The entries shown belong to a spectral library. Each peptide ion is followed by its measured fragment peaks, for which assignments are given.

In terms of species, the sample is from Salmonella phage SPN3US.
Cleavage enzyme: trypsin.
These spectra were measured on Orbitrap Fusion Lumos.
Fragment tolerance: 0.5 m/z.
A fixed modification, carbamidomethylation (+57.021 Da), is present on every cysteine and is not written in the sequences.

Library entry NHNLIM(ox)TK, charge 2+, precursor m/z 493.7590
110.08	84	immonium H
129.17	90	?
130.18	44	?
143.17	100	?
147.09	78	y1+
159.08	50	?
171.13	22	?
175.14	49	?
187.12	58	?
218.19	24	?
224.16	23	a2+
235.10	74	b2-NH3+
248.21	37	y2+
252.12	92	b2+
258.18	27	?
260.23	30	?
331.21	28	?
349.24	24	b3-NH3+
360.27	32	?
366.19	26	b3+
395.19	37	y3+
404.84	27	?
432.39	25	?
437.03	69	y7++
441.78	40	?
444.47	48	?
453.34	31	?
461.85	55	?
467.63	29	?
473.32	27	?
476.44	79	?
479.25	24	b4+
484.71	38	parent-H2O++
485.33	44	?
502.27	23	?
544.32	52	?
671.44	46	?
729.39	46	?
735.41	33	y6+
800.47	30	?
Estimated probability: 0.99